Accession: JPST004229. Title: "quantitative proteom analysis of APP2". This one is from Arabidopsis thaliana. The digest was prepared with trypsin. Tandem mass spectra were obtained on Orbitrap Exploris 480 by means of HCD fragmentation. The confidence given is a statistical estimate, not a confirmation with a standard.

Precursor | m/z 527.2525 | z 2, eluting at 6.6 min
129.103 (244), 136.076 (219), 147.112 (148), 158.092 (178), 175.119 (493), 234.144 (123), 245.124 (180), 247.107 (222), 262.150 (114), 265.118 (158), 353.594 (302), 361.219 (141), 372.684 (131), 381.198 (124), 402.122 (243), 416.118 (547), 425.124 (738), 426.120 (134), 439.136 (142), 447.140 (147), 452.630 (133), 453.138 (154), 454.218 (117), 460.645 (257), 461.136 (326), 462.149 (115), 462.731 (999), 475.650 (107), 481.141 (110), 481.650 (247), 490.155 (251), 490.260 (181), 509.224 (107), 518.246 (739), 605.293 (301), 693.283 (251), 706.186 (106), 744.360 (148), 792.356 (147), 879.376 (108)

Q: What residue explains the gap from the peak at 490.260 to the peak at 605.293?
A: The separation is 115.033, consistent with aspartate (D) at residue mass 115.027.

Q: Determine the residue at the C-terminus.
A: The residue is arginine (R).

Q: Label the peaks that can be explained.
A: 136.076 is Y immonium, 158.092 is y1-NH3, 175.119 is y1, 245.124 is y2-NH3, 262.150 is y2, 265.118 is a2, 361.219 is y3, 372.684 is y6-NH3^2, 381.198 is y6^2, 454.218 is y7-NH3^2, 462.731 is y7^2, 490.260 is y4, 518.246 is precursor-H2O^2, 605.293 is y5, 693.283 is b5, 744.360 is y6-NH3, 792.356 is b6, 879.376 is b7

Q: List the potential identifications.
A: EYRDEVSR
Match probability: 99%

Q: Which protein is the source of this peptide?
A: Uncharacterized protein (C24_LOCUS1658, A0A5S9UQ30), residues 228 to 235 (not unique: other genes encoding it, 3).

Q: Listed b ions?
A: b5, b6 and b7.